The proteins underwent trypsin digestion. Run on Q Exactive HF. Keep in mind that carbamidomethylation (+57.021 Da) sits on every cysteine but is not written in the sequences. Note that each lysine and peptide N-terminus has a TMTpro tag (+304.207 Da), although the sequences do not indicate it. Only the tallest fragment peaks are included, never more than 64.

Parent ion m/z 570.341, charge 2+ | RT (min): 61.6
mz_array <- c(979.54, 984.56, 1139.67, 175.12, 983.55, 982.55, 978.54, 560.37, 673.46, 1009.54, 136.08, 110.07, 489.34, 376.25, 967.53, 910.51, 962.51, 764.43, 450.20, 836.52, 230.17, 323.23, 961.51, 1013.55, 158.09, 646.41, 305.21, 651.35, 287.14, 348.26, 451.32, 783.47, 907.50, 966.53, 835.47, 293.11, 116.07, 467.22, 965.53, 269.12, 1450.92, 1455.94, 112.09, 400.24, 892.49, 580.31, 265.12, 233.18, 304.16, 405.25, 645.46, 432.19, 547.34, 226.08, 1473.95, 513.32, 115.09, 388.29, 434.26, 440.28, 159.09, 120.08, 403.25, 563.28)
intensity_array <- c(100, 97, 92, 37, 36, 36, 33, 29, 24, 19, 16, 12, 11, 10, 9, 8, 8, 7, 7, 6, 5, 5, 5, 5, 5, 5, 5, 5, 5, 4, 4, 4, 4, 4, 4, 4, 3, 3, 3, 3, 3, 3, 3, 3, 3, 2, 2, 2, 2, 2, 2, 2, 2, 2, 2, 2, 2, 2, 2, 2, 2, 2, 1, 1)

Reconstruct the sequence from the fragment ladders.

The neutral mass calculated from the precursor m/z 570.341 and charge 2+ is 1138.667 Da.

Reading from the C-terminal end, the y series starts at water plus a proton (19.018):
y1 175.12: +156.10 = R
y2 304.16: +129.04 = E
y3 467.22: +163.06 = Y
y4 580.31: +113.09 = L/I
y5 651.35: +71.04 = A
y6 764.43: +113.08 = L/I
Whole peptide (MH+) minus the last y ion: 375.24 = A with the terminal +304.21

Reading from the N-terminal end, the b series starts at a proton (1.007):
b1 376.25: +375.24 = A with the terminal +304.21
b2 489.34: +113.09 = L/I
b3 560.37: +71.03 = A
b4 673.46: +113.09 = L/I
b5 836.52: +163.06 = Y
From the final b ion to the whole peptide (MH+ minus water): 285.14 = possibly E + R, or V + W (order not shown)

Match: ALAIYER, calculated mass 1138.667 Da. The ladders do not distinguish L from I.

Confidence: confident, 99%
Fragment matches: 1139.67 [precursor]; 175.12 [y1]; 560.37 [b3]; 673.46 [b4]; 136.08 [imm. Y]; 489.34 [b2]; 376.25 [b1]; 764.43 [y6]; 450.20 [y3-NH3]; 836.52 [b5]; 158.09 [y1-NH3]; 305.21 [tag ion]; 651.35 [y5]; 287.14 [y2-NH3]; 348.26 [a1]; 467.22 [y3]; 112.09 [imm. R-NH3]; 580.31 [y4]; 304.16 [y2]; 645.46 [a4]; 563.28 [y4-NH3]